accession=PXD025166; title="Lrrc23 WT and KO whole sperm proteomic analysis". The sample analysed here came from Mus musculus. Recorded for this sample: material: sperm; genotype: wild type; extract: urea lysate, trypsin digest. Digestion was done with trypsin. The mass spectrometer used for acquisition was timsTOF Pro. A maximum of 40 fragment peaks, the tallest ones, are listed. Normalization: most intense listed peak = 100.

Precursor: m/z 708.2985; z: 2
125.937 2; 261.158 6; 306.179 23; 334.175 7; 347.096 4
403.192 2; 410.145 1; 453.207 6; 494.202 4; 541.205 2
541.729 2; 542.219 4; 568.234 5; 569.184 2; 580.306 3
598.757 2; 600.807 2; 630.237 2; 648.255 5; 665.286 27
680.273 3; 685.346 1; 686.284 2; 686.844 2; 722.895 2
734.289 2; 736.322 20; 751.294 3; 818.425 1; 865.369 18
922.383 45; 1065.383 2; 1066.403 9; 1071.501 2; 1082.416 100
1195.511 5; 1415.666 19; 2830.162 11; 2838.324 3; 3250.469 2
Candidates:
#1 [Carbamidomethyl]-YIC[Carbamidomethyl]GEAPDYDR (confidence 85%)
#2 something unlisted (confidence 15%)
Modified residues: carbamidomethylation on the N-terminus and carbamidomethylation on C3; Formula: C60H86N16O22S; Calculated monoisotopic mass: 1414.5823 Da; Cleavages seen: 8 of 10; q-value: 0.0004; From protein: Glutathione S-transferase Mu 5 (Gstm5, P48774); Position in protein: 36-46; Protein's organism: Mus musculus
Fragment annotation: y3 453.207; y4 568.234; y5 665.286; y6 736.322; y7 865.369; y8 922.383; y9 1082.416; y10 1195.511; b2 334.175; b3 494.202; b5 680.273; b6 751.294; y5-NH3 648.255; y9-NH3 1065.383; a2 306.179